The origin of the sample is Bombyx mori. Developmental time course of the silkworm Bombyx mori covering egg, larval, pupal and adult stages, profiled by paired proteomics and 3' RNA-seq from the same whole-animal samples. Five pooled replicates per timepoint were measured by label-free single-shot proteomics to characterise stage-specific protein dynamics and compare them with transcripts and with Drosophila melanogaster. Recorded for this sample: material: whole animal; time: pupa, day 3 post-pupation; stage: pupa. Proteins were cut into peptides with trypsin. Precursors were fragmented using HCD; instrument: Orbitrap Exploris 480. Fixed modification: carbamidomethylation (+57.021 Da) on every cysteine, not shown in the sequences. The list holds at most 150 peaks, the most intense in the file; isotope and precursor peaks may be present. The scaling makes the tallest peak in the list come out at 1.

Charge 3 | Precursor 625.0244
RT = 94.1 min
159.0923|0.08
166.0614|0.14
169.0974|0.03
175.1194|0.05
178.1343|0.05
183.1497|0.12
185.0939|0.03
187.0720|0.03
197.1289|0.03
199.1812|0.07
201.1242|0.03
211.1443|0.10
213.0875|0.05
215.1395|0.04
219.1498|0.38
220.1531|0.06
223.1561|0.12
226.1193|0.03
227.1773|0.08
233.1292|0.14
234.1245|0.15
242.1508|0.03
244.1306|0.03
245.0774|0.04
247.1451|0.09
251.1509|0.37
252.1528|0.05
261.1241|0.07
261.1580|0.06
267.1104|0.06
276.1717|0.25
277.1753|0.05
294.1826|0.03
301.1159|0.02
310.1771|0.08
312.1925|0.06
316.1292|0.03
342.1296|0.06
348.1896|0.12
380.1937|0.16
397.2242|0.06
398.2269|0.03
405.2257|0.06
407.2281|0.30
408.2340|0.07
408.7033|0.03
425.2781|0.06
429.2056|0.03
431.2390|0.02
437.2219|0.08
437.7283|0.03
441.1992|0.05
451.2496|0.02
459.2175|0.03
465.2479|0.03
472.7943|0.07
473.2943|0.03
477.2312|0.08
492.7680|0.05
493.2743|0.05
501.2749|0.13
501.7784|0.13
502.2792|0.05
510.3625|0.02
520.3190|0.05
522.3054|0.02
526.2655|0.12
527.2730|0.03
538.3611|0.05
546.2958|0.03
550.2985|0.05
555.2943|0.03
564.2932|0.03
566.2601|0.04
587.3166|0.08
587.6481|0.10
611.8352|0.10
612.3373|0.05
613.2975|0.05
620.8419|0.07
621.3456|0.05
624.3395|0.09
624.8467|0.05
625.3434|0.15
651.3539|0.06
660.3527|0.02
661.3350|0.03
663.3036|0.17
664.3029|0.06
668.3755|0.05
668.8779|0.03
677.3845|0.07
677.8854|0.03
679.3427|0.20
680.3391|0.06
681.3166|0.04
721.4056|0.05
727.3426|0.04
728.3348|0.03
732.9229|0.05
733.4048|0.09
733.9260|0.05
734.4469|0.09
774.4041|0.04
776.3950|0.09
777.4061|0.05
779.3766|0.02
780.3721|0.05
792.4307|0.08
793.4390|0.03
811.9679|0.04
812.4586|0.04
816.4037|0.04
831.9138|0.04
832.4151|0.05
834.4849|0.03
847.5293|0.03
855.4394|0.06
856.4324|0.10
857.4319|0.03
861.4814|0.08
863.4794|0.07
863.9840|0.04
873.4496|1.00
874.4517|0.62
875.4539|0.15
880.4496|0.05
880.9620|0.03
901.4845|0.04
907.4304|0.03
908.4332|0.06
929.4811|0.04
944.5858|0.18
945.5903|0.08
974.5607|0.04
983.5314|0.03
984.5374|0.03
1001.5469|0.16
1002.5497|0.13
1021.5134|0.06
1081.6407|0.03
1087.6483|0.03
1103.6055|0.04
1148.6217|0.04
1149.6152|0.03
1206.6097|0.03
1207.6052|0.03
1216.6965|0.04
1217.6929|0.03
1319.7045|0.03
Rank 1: LHELGELHPLTLLPYK
Assignment confidence: 0.99
Alternative assignments: n/a
PTMs: none; Calculated mass: 1872.0509 Da; Matched intensity: 27%; Bond coverage: 13 of 15; Protein match: DICER-2 (Dicer-2, D7UT11); Organism: Bombyx mori; Neutral mass: 1872.051 Da
Labelled peaks:
310.1771 → y2
407.2281 → y3
520.3190 → y4
734.4469 → y6
847.5293 → y7
944.5858 → y8
472.7943 → y8^2
1081.6407 → y9
811.9679 → y14^2
251.1509 → b2
380.1937 → b3
493.2743 → b4
247.1451 → b4^2
550.2985 → b5
679.3427 → b6
792.4307 → b7
929.4811 → b8
465.2479 → b8^2
620.8419 → b11^2
677.3845 → b12^2
661.3350 → b6-H2O
774.4041 → b7-H2O
611.8352 → b11-H2O^2
668.3755 → b12-H2O^2
223.1561 → a2
522.3054 → a5
294.1826 → internal-PLT-H2O
312.1925 → internal-PLT
425.2781 → internal-PLTL
538.3611 → internal-PLTLL
252.1528 → b2+i
408.2340 → y3+i
473.2943 → y8^2+i
612.3373 → b11-H2O^2+i
621.3456 → b11^2+i
668.8779 → b12-H2O^2+i
677.8854 → b12^2+i
793.4390 → b7+i
945.5903 → y8+i